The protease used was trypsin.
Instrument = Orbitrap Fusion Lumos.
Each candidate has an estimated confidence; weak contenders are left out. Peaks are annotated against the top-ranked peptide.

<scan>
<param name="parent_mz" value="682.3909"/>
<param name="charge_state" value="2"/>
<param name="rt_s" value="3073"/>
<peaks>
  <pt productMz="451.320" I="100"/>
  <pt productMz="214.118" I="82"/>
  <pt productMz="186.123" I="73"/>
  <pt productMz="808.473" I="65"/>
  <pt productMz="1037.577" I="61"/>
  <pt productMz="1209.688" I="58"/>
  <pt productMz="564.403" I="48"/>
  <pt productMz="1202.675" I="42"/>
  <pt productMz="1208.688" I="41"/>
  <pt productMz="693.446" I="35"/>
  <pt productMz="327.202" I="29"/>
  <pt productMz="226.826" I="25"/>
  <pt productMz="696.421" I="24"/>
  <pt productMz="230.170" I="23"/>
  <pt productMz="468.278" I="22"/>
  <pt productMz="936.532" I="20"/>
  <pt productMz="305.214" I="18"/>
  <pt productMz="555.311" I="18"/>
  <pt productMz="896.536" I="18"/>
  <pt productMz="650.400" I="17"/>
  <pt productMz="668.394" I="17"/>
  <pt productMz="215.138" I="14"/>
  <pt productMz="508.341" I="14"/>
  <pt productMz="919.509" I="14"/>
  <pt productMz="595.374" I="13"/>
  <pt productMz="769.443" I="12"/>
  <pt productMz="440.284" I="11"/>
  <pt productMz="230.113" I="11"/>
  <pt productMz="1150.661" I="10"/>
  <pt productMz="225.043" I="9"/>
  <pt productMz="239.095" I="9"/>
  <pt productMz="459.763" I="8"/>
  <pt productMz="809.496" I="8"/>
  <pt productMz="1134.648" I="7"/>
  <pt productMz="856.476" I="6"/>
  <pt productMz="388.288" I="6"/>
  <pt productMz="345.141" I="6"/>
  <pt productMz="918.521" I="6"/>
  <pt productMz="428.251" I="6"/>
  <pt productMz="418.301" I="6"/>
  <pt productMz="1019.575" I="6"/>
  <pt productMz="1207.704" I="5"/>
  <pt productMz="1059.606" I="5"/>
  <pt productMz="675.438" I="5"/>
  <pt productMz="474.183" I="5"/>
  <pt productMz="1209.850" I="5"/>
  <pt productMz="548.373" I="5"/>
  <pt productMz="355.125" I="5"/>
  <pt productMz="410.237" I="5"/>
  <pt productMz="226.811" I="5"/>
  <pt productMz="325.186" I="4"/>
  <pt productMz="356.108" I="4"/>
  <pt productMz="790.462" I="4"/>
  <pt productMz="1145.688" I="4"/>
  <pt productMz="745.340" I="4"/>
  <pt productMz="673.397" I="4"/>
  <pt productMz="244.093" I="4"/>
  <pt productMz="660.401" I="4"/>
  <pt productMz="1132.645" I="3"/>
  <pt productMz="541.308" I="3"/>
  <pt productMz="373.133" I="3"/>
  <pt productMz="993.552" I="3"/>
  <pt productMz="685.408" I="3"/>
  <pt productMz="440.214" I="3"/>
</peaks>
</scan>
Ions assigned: 451.320 [y1 +K(tmtpro)], 564.403 [y2 +L], 693.446 [y3 +E], 808.473 [y4 +D], 936.532 [y5 +Q], 1037.577 [y6 +T], 1150.661 [y7 +I], 214.118 [b2 +NV], 327.202 [b3 +I], 428.251 [b4 +T], 675.438 [y3-18], 790.462 [y4-18], 918.521 [y5-18], 919.509 [y5-17], 459.763 [y5-18^2+], 1019.575 [y6-18], 1132.645 [y7-18], 410.237 [b4-18], 186.123 [a2], 215.138 [IT internal], 230.113 [TQ internal], 244.093 [QD internal], 345.141 [TQD internal], 355.125 [QDE-18 internal], 373.133 [QDE internal], 474.183 [TQDE internal], 305.214 [whole tag]
Ranked matches:
1. NVITQDELK(tmtpro) (99%)
PTMs: a TMTpro tag on K9; Chemical formula: C53[13C]7H103N13[15N]2O20; Theoretical neutral mass: 1362.7679 Da; Error: -0.5 ppm; Intensity explained: 58%; Bond coverage: 7 of 8; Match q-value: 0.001; Protein match: Acyl-coenzyme A dehydrogenase (Bd2174, Q6ML47); Residues: 780-788; Precursor neutral mass: 1362.767 Da